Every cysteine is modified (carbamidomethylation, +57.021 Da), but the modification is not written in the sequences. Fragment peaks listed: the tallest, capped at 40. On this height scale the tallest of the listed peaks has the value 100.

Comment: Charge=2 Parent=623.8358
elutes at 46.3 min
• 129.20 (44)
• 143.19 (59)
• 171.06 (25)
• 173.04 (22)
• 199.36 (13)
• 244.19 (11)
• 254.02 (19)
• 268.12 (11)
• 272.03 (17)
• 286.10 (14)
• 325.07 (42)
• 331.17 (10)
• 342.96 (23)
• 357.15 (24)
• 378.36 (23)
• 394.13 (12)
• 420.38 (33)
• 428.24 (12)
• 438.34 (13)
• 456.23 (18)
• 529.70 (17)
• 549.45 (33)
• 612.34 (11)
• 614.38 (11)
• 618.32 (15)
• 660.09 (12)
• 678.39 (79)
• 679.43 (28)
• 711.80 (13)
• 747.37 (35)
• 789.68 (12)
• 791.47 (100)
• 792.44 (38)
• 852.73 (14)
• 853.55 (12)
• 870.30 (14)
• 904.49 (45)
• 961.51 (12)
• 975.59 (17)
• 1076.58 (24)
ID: AVTALIEEGTSR
Conf.: very strong, 99%
Share of listed intensity explained: 62%; Protein match: Apolipoprotein A1/A4/E (Mchl_4932, B7KSM9); Residues: 2009-2020; Neutral mass: 1245.657 Da; Order not shown by the fragments: A1-V2, G9-R12
Marked peaks: 791.47 is y(7) | 678.39 is y(6) | 143.19 is a(2) | 904.49 is y(8) | 325.07 is b(4)-H2O | 792.44 is y(7) 13C | 420.38 is y(4) | 549.45 is y(5) | 679.43 is y(6) 13C | 171.06 is b(2) | 1076.58 is y(10) | 254.02 is b(3)-H2O | 456.23 is b(5) | 272.03 is b(3) | 975.59 is y(9) | 438.34 is b(5)-H2O | 428.24 is a(5) | 244.19 is a(3) or y(2)-H2O

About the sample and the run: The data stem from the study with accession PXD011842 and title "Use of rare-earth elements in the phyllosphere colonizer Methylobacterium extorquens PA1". Species sampled: Methylorubrum extorquens PA1. Recorded for this sample: strain: PA1; material: bacterial cells. Proteins were subjected to digestion with trypsin. Run on Orbitrap Fusion, fragmented with HCD. MS2 resolution: low (0.5 m/z tolerance).